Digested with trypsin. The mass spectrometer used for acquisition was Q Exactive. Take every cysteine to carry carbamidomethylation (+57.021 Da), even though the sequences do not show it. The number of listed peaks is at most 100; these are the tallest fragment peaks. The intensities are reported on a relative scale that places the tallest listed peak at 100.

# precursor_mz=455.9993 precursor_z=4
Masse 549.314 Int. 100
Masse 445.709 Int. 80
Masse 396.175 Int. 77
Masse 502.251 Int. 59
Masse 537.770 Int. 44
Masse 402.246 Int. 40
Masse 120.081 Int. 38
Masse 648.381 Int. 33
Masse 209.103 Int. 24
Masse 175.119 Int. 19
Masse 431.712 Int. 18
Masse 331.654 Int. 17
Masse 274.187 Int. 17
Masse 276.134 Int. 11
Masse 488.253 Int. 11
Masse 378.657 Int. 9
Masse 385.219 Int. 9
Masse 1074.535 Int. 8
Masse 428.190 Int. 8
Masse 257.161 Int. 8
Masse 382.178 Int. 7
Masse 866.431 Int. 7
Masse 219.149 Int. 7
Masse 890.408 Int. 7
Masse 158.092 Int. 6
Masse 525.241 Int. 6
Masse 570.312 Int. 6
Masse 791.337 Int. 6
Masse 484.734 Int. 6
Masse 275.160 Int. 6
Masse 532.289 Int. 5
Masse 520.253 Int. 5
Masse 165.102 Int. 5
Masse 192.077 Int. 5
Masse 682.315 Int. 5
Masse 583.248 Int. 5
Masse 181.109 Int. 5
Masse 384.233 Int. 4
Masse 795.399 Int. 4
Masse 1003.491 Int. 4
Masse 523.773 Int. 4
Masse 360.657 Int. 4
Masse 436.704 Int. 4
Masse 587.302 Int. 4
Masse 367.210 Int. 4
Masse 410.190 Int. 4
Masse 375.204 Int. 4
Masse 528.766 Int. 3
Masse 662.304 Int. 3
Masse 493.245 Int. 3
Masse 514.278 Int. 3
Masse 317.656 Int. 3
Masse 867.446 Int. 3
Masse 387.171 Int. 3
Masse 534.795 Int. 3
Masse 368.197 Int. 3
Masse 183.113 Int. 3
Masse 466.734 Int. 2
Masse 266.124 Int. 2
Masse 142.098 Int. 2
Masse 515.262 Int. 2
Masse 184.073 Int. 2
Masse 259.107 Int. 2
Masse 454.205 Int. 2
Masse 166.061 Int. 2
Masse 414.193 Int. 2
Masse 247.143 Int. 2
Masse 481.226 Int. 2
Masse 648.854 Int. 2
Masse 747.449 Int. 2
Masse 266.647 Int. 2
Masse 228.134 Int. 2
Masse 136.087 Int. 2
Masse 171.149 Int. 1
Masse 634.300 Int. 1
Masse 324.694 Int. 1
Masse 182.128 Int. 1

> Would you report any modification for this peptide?
Negative.

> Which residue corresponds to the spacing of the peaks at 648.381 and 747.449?
The step is 99.068; valine (V) has residue mass 99.068 and matches it.

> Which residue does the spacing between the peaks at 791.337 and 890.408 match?
The spacing comes out at 99.071. That corresponds to valine (V), residue mass 99.068.

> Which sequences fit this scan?
AHGSTAHEVLAVVFQVR (prob. 0.99)

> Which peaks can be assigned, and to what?
175.119	y1
274.187	y2
402.246	y3
549.314	y4
275.160	y4 2+
648.381	y5
324.694	y5 2+
747.449	y6
209.103	b2
266.124	b3
454.205	b5
525.241	b6
662.304	b7
331.654	b7 2+
791.337	b8
396.175	b8 2+
890.408	b9
445.709	b9 2+
1003.491	b10
502.251	b10 2+
1074.535	b11
537.770	b11 2+
587.302	b12 2+
158.092	y1-NH3
257.161	y2-NH3
384.233	y3-H2O
385.219	y3-NH3
532.289	y4-NH3
266.647	y4-NH3 2+
387.171	b8-H2O 2+
436.704	b9-H2O 2+
493.245	b10-H2O 2+
528.766	b11-H2O 2+
181.109	a2
634.300	a7
219.149	internal VF-CO
228.134	internal QV
247.143	internal VF
276.134	internal FQ
375.204	internal VFQ
120.081	Imm-F